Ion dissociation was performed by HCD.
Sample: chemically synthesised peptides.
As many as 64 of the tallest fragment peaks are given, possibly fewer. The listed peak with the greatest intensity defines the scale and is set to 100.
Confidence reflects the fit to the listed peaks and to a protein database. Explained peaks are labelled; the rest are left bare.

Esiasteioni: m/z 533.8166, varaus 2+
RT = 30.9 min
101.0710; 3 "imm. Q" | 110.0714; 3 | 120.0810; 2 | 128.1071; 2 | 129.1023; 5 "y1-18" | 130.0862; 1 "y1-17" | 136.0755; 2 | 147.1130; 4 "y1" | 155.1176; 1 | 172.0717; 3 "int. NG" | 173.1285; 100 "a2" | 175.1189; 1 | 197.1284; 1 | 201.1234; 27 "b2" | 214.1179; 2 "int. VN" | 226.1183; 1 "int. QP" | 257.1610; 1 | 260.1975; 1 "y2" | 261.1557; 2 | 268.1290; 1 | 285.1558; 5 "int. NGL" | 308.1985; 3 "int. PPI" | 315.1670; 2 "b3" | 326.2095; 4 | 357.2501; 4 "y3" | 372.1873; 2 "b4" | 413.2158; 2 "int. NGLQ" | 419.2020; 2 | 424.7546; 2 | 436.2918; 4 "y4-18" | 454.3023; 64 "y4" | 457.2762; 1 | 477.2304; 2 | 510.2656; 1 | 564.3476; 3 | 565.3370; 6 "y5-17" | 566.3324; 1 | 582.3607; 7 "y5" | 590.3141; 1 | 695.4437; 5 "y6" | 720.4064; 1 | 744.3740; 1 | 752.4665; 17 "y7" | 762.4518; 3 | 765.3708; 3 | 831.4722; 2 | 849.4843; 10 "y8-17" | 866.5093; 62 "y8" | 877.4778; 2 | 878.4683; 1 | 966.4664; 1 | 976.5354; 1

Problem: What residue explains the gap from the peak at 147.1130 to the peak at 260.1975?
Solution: gap=113.0845; residue=leucine or isoleucine (L/I); residue mass=113.0841

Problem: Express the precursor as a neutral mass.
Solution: 1065.619 Da; that is (m/z − 1.00728) times 2.

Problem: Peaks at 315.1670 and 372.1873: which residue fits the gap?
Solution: The peaks are 57.0203 apart, matching glycine (G) with residue mass 57.0215.

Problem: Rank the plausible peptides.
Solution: TVNGLQPPIK
Confidence: 99%

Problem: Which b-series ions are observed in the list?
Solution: b2, b3 and b4.